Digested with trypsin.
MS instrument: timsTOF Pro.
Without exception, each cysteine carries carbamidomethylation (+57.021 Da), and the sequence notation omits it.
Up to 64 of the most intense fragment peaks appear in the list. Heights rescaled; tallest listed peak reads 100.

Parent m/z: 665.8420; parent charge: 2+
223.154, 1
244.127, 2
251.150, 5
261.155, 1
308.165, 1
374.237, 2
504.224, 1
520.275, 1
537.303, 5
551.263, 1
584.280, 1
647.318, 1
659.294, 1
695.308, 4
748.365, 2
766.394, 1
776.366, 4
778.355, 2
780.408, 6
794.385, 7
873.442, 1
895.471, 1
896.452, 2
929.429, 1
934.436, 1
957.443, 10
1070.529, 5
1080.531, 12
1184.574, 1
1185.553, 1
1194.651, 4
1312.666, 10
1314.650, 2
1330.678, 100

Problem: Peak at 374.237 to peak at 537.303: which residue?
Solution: Taking the difference yields 163.066, in agreement with tyrosine (Y), residue mass 163.063.

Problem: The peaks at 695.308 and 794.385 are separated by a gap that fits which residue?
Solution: Gap 99.077: valine (V), residue mass 99.068.

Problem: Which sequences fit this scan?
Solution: HLGQDGSVYLNK (confidence 0.99)

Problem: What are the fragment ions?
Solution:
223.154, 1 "a2+"
244.127, 2 "y2-NH3+"
251.150, 5 "b2+"
261.155, 1 "y2+"
308.165, 1 "none"
374.237, 2 "y3+"
504.224, 1 "none"
520.275, 1 "y4-NH3+"
537.303, 5 "y4+"
551.263, 1 "b5+"
584.280, 1 "b11-NH3++"
647.318, 1 "none"
659.294, 1 "none"
695.308, 4 "b7+"
748.365, 2 "none"
766.394, 1 "none"
776.366, 4 "b8-H2O+"
778.355, 2 "none"
780.408, 6 "none"
794.385, 7 "b8+"
873.442, 1 "none"
895.471, 1 "none"
896.452, 2 "none"
929.429, 1 "none"
934.436, 1 "none"
957.443, 10 "b9+"
1070.529, 5 "b10+"
1080.531, 12 "y10+"
1184.574, 1 "b11+"
1185.553, 1 "none"
1194.651, 4 "none"
1312.666, 10 "none"
1314.650, 2 "none"
1330.678, 100 "p+"